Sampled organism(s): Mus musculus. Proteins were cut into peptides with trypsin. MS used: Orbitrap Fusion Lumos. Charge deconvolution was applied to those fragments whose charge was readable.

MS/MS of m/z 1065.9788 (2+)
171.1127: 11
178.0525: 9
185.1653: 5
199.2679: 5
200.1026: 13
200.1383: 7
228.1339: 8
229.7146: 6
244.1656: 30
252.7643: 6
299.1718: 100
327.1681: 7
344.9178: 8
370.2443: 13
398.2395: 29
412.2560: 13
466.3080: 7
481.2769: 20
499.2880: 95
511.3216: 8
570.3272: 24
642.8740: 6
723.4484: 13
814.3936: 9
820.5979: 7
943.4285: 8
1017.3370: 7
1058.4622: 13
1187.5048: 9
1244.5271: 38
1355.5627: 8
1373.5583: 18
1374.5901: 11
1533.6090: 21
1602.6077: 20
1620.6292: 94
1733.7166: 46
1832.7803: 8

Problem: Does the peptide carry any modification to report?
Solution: Yep: carbamidomethylation on C7.

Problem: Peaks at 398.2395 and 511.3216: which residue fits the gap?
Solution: Gap of 113.0821 observed, consistent with residue mass 113.0841 for leucine or isoleucine (L/I).

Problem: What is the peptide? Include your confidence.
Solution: VAQVLSC[Carbamidomethyl]EGEDEDEAPGTPK
Assignment confidence: near certain, 99%

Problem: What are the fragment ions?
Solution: {"b2": 171.11, "int. AQ": 200.10, "int. QV-CO": 200.14, "int. QV": 228.13, "y2": 244.17, "b3": 299.17, "int. APGT": 327.17, "a4": 370.24, "b4": 398.24, "int. AQVL": 412.26, "y5-H2O": 481.28, "y5": 499.29, "b5": 511.32, "y6": 570.33, "y8": 814.39, "y9": 943.43, "y10": 1058.46, "y11": 1187.50, "y12": 1244.53, "y13-H2O": 1355.56, "y13": 1373.56, "y14": 1533.61, "y15-H2O": 1602.61, "y15": 1620.63, "y16": 1733.72, "y17": 1832.78}

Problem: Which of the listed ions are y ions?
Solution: y2, y5, y6, y8, y9, y10, y11, y12, y13, y14, y15, y16 and y17.

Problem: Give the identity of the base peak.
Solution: The annotation at m/z 299.1718 is b3, which stands for the first 3 residues (VAQ), charge 1+.

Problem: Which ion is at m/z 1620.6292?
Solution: m/z 1620.6292 is due to y15, that is, the last 15 residues (SCEGEDEDEAPGTPK), charge 1+.